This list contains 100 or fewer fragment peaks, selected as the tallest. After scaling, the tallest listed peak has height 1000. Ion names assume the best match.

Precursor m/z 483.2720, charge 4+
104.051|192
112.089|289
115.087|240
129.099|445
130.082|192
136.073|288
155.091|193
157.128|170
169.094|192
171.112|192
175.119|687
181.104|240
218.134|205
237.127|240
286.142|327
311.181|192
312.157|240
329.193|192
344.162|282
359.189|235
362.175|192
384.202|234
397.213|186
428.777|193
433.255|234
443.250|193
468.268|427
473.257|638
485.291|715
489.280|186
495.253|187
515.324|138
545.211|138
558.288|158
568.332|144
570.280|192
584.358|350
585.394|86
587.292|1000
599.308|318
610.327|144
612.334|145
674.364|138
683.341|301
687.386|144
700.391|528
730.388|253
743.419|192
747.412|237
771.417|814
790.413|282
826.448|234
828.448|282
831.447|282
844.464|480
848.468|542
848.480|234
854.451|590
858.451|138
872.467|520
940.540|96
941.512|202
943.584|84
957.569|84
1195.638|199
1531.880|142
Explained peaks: 175.119 y_1 +R, 485.291 y_4 +PGR, 584.358 y_5 +V, 747.412 y_6 +Y, 848.468 y_7 +T, 473.257 y_8^2+ +P, 587.292 b_5, 700.391 b_6 +L, 771.417 b_7 +A, 872.467 b_8 +T, 468.268 y_4-17, 730.388 y_6-17, 831.447 y_7-17, 384.202 b_3-17, 570.280 b_5-17, 683.341 b_6-17, 854.451 b_8-18, 743.419 a_7, 844.464 a_8, 311.181 int PGR, 558.288 int PTYVP, 104.051 immonium M, 136.073 immonium Y
Matches: {"MIRADLATIPTYVPGRR": "99%"}
Modified residues: none
Chemical formula: C85H144N26O23S
Monoisotopic mass: 1929.0618 Da
Backbone bonds with an ion: 10 of 16
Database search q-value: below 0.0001
Protein match: Aromatic amino acid aminotransferase (pat, Q8NTT4)

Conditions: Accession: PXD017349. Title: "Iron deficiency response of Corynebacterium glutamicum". Species: Corynebacterium glutamicum ATCC 13032. Sample conditions: strain: ATCC 13032; genotype: wild type; material: cells; medium: glucose minimal medium; time: late exponential phase; treatment: regular iron; dose: 36 µM iron. The digest was prepared with trypsin. Measurements were performed with TripleTOF 6600 as the instrument.